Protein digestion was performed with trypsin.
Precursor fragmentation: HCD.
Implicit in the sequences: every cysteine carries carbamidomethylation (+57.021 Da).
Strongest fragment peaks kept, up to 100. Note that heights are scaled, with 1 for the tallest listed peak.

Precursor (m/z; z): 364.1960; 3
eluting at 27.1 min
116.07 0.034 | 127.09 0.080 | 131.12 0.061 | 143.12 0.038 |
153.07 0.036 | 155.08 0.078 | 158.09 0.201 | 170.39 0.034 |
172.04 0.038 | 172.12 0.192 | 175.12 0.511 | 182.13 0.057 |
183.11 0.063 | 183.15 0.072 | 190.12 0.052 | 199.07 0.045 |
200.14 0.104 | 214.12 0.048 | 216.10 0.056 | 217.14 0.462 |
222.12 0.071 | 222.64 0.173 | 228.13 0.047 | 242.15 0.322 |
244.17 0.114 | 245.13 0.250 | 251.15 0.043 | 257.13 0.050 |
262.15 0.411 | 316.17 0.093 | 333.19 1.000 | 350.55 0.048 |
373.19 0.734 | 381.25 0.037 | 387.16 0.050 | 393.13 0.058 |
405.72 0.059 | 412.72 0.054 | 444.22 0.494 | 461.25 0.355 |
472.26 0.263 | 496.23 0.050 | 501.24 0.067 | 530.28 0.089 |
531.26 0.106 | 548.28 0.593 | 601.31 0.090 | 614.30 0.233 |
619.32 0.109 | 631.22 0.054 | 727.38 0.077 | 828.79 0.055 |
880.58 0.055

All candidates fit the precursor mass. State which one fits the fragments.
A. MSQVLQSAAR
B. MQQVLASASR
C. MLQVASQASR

C, i.e. MLQVASQASR.

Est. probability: 99%
What each peak is:
175.12	y1
262.15	y2
333.19	y3
461.25	y4
548.28	y5
619.32	y6
245.13	b2
373.19	b3
472.26	b4
158.09	y1-NH3
316.17	y3-NH3
444.22	y4-NH3
222.12	y4-H2O(2+)
530.28	y5-H2O
531.26	y5-NH3
601.31	y6-H2O
217.14	a2
200.14	int. QV-CO
216.10	int. SQ
228.13	int. QV
242.15	int. LQ